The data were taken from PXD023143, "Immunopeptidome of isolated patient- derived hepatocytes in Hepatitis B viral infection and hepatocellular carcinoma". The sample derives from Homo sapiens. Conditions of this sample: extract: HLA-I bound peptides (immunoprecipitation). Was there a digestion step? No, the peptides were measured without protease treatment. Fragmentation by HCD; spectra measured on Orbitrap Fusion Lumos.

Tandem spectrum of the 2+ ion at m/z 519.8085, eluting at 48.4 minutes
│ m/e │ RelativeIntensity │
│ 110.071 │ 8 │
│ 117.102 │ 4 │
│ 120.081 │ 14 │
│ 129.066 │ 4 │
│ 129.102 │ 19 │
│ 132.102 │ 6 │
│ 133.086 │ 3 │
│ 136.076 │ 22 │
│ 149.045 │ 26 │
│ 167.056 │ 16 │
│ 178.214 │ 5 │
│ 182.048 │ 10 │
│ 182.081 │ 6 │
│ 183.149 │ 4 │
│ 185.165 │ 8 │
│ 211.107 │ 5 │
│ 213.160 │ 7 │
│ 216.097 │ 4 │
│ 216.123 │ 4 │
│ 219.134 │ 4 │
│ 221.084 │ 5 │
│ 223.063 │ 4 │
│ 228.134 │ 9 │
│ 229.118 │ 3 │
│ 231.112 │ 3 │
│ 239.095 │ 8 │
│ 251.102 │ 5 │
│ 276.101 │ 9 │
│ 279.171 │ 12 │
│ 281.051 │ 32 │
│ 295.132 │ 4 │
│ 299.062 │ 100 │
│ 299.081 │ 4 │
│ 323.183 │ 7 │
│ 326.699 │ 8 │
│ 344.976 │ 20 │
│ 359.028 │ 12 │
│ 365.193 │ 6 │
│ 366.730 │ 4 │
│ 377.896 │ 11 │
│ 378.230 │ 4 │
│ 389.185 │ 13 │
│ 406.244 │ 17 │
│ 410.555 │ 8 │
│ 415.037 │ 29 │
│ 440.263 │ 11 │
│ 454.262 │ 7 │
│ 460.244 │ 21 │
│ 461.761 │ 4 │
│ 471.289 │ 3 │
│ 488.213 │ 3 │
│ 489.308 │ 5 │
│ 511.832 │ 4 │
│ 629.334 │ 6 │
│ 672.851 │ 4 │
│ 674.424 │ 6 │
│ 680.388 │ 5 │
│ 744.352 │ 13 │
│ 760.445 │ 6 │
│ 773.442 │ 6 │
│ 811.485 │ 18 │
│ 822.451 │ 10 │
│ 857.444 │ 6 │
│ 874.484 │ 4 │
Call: VQHGKPIFI
Estimated confidence: 99%
Could also be: none found
Elemental formula: C50H79N13O11
Calculated mass: 1037.6022 Da
Explained intensity: 19%
Organism: Homo sapiens
Measured neutral mass: 1037.602 Da
Residues whose order the peaks leave open: V1-Q2, G4-K5, P6-I7
Peak annotations:
- 110.071: imm. H
- 120.081: imm. F
- 132.102: y_1
- 211.107: b_2-NH3
- 228.134: b_2
- 279.171: y_2
- 365.193: b_3
- 406.244: y_7(2+)
- 454.262: b_8(2+)
- 461.761: y_8-NH3(2+)
- 489.308: y_4
- 674.424: y_6
- 760.445: b_7
- 811.485: y_7